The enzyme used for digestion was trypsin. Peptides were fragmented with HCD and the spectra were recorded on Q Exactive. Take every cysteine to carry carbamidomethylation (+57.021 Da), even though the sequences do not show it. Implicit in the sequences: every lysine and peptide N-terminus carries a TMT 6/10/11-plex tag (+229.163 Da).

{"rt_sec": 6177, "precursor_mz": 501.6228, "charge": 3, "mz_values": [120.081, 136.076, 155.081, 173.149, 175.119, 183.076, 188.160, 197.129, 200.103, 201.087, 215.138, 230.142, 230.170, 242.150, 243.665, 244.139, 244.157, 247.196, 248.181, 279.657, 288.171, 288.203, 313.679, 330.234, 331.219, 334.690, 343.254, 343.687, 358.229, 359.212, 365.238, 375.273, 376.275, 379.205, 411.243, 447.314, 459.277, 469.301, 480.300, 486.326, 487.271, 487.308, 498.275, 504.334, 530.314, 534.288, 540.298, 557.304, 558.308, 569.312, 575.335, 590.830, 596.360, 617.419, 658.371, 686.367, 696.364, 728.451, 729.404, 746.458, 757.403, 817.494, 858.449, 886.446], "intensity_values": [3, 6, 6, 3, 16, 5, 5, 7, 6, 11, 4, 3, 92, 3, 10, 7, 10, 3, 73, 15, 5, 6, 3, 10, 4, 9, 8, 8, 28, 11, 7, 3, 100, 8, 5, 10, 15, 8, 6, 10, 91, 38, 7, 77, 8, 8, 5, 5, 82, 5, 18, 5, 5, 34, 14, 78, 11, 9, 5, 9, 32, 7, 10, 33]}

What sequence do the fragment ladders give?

Taking the precursor at m/z 501.6228 with its charge of 3+, we get a neutral mass of 1501.847 Da.

y ladder, read from the C-terminal end, beginning with water plus a proton (19.018):
y1 376.275: +357.257 = K(+229.16)
y2 504.334: +128.059 = Q
y3 617.419: +113.085 = L/I
y4 746.458: +129.039 = E
y5 817.494: +71.036 = A
Step from the final y ion to the whole peptide (MH+): 685.36 = an unread stretch

b-ion series, N-terminus onward, starting at 1.007 (a proton):
b1 358.229: +357.222 = Q with the terminal +229.16
b2 487.271: +129.042 = E
b3 558.308: +71.037 = A
b4 686.367: +128.059 = Q
b5 757.403: +71.036 = A
b6 886.446: +129.043 = E
Subtract the last b ion from the whole peptide (MH+, less water): 598.40 = an unread stretch

The matched sequence, QEAQAELQK, has a theoretical mass of 1501.851 Da. The steps do not tell L from I, so the letters chosen there are not shown by the ladders.

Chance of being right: 0.99
Assigned peaks: {"y1": 376.28, "y2": 504.33, "y3": 617.42, "y4": 746.46, "y5": 817.49, "b1": 358.23, "b2": 487.27, "b3": 558.31, "b4": 686.37, "b5": 757.40, "b6": 886.45, "y2-H2O": 486.33, "y2-NH3": 487.31, "y2-NH3²⁺": 244.16, "y4-H2O": 728.45, "b3-H2O": 540.30, "a1": 330.23, "a2": 459.28, "a3": 530.31, "a4": 658.37, "a5": 729.40, "a6": 858.45, "EA-H2O internal": 183.08, "AQ internal": 200.10, "EA internal": 201.09, "LQ internal": 242.15, "cleaved tag": 230.17}